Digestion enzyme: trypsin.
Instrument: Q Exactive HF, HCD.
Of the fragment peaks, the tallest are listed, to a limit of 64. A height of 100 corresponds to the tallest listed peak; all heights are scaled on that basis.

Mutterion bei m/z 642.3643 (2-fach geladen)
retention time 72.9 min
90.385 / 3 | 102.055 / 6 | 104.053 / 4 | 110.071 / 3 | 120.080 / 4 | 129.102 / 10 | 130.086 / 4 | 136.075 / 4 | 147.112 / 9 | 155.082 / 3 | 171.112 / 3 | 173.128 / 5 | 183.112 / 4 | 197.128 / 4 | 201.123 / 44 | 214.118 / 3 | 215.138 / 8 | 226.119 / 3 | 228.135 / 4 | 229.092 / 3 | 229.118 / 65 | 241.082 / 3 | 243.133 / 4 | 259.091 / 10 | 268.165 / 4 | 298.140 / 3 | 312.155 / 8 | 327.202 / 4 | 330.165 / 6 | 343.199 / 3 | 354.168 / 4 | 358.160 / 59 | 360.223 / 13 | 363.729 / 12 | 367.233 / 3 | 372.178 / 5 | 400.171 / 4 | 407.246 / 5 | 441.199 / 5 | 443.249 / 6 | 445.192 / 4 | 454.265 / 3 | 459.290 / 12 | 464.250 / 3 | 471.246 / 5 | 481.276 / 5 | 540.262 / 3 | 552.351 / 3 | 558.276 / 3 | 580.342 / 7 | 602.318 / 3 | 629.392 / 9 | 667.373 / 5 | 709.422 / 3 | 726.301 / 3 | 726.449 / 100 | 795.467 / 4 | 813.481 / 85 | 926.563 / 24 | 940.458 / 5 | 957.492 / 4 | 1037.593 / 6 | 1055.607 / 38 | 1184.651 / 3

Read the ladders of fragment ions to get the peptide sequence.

Neutral precursor mass: 1282.714 Da, from m/z 642.3643 at charge 2+.

y series | from C-terminus | start H2O + H+ (19.018):
y1 147.112: +128.094 = K
y3 360.223: +213.111 = a gap, perhaps G + R, or N + V
y4 459.290: +99.067 = V
y6 629.392: +170.102 = a gap, perhaps A + V, or G + L/I
y7 726.449: +97.057 = P
y8 813.481: +87.032 = S
y9 926.563: +113.082 = L/I
y10 1055.607: +129.044 = E
y11 1184.651: +129.044 = E
From the last y ion up to MH+: 99.07 = V

b ions read from the N-terminal end; the starting point is a proton (1.007):
b2 229.118: +228.111 = a gap, perhaps D + L/I, or E + V, or M + P
b3 358.160: +129.042 = E
b4 471.246: +113.086 = L/I
b5 558.276: +87.030 = S

What the steps support is VEELSP[170.102 Da]V[213.111 Da]K; they leave the rest open. Leu and Ile weigh the same, so both are written L.

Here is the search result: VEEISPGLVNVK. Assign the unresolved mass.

- GL: calculated 170.106, observed 170.102
- NV: calculated 213.111, observed 213.111
Its calculated mass is 1282.713 Da, and the precursor gives 1282.714.

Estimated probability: 99%
Peaks accounted for: 102.055 = imm(E), 129.102 = y1-H2O, 130.086 = y1-NH3, 147.112 = y1, 155.082 = internal PG, 171.112 = internal GL, 201.123 = a2, 214.118 = internal VN, 215.138 = internal EI-CO, 229.118 = b2, 241.082 = internal EE-H2O, 243.133 = internal EI, 259.091 = internal EE, 268.165 = internal PGL, 327.202 = internal LVN, 330.165 = a3, 343.199 = y3-NH3, 354.168 = internal EEI-H2O, 358.160 = b3, 360.223 = y3, 363.729 = y7++, 367.233 = internal PGLV, 372.178 = internal EEI, 407.246 = y8++, 443.249 = a4, 459.290 = y4, 471.246 = b4, 481.276 = internal PGLVN, 540.262 = b5-H2O, 558.276 = b5, 580.342 = internal PGLVNV, 629.392 = y6, 709.422 = y7-NH3, 726.449 = y7, 795.467 = y8-H2O, 813.481 = y8, 926.563 = y9, 1037.593 = y10-H2O, 1055.607 = y10, 1184.651 = y11